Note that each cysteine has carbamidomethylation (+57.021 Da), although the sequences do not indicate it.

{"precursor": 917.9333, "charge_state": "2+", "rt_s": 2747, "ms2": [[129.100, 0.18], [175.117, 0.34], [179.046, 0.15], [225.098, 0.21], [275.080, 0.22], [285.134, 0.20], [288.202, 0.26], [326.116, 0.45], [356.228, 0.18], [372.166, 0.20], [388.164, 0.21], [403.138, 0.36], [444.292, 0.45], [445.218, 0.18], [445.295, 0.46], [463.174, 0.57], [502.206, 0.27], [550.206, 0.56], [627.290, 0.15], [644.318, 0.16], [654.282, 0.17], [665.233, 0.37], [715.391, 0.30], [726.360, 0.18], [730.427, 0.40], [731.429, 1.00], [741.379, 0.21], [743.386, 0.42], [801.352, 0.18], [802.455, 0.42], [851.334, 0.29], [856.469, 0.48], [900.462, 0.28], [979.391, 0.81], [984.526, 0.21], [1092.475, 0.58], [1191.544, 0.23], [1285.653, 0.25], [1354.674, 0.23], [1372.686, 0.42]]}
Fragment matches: 979.391 -> y9; 1092.475 -> y10; 463.174 -> y3; 550.206 -> y4; 856.469 -> b7; 326.116 -> y2; 1372.686 -> b13; 743.386 -> b6; 665.233 -> y5; 403.138 -> int NCQ; 715.391 -> a6; 851.334 -> y7; 502.206 -> int NCQV; 1285.653 -> b12; 1191.544 -> y11; 1354.674 -> b13-H2O; 275.080 -> int NC; 388.164 -> int LNC; 225.098 -> int SH; 984.526 -> b9; 372.166 -> int SHF; 285.134 -> int HF; 726.360 -> b6-NH3; 356.228 -> b3; 644.318 -> b5; 627.290 -> b5-NH3; 179.046 -> y1
Best hit: KLNCQVIGASVDSHFC
Posterior probability: 99%
Molecular formula: C77H123N23O25S2
Calculated monoisotopic mass: 1833.8502 Da
Taxon: Homo sapiens
Observed mass: 1833.852 Da

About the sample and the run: This one is from Homo sapiens. Recorded for this sample: clinical group: histologically normal; time: fetal; material: liver; extract: basic reversed-phase peptide fractionation; method: basic reversed-phase fractionation, LTQ Orbitrap Elite; fraction: 07. MS2 fragmentation method: HCD.